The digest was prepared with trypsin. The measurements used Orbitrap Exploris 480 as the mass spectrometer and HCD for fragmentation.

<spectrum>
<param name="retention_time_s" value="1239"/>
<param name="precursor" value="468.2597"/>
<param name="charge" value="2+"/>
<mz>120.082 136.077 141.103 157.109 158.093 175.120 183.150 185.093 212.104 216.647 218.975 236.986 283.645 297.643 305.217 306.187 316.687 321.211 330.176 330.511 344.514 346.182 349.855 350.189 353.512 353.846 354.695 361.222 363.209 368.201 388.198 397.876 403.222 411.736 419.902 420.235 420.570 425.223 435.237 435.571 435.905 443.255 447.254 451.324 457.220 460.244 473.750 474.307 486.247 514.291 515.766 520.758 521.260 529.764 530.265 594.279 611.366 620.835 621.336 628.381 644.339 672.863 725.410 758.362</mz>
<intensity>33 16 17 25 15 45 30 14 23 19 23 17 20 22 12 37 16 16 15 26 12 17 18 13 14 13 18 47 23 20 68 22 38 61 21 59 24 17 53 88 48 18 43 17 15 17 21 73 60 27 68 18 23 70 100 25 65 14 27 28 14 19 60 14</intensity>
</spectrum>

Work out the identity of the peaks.
  175.120 y1
  361.222 y3
  474.307 y4
  611.366 y5
  306.187 y5 2+
  725.410 y6
  363.209 y6 2+
  411.736 y7 2+
  157.109 y1-H2O
  158.093 y1-NH3
  354.695 y6-NH3 2+
  403.222 y7-NH3 2+

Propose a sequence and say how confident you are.
1. (+42.01)-APNHLSVR, very strong

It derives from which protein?
Probable N-acetyltransferase 14 (Nat14, Q8BVG8), residues 2 to 9.

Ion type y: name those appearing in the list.
y1, y3, y4, y5, y6 and y7.

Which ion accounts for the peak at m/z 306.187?
The peak at m/z 306.187 is y5 2+: the last 5 residues (HLSVR), charge 2+.

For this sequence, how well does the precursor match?
The computed m/z is 468.2565; the error is therefore +6.8 ppm.